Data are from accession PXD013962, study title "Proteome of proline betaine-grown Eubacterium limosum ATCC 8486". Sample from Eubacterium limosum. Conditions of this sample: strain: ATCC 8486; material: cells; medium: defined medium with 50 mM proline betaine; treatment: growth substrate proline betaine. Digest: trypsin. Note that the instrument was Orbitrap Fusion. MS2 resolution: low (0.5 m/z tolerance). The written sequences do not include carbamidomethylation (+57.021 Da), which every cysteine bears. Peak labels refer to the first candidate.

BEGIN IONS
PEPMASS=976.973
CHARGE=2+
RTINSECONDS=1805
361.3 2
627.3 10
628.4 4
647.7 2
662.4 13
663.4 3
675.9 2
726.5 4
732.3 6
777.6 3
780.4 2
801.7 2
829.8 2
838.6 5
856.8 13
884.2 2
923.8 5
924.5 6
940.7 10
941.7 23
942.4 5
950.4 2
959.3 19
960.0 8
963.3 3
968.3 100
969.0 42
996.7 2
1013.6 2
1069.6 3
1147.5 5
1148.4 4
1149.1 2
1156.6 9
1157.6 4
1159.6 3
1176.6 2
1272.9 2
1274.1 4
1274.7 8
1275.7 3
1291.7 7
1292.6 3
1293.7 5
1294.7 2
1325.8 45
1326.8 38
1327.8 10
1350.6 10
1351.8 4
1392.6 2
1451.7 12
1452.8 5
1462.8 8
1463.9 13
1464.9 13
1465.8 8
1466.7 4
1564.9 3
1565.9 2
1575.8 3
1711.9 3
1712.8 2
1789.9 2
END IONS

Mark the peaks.
y5+ 662.4
y6+ 777.6
y7+ 940.7
y8+ 1069.6
y9+ 1156.6
y10+ 1293.7
y11+ 1350.6
y12+ 1451.7
y12++ 726.5
y14+ 1711.9
y14++ 856.8
b9+ 1013.6
b10+ 1176.6
b11+ 1291.7
b7-NH3+ 780.4
b10-NH3+ 1159.6
b11-NH3+ 1274.7
b13-NH3+ 1575.8
b15-NH3+ 1789.9
p-H2O++ 968.3
y5+ M+1 663.4
y9+ M+1 1157.6
b11+ M+1 1292.6
y10+ M+1 1294.7
y11+ M+1 1351.8
y12+ M+1 1452.8
y14+ M+1 1712.8

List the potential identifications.
1. QIFITGHSEYDWDTLK (99%)

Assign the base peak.
m/z 968.3 corresponds to p-H2O++, i.e. the whole peptide after loss of water.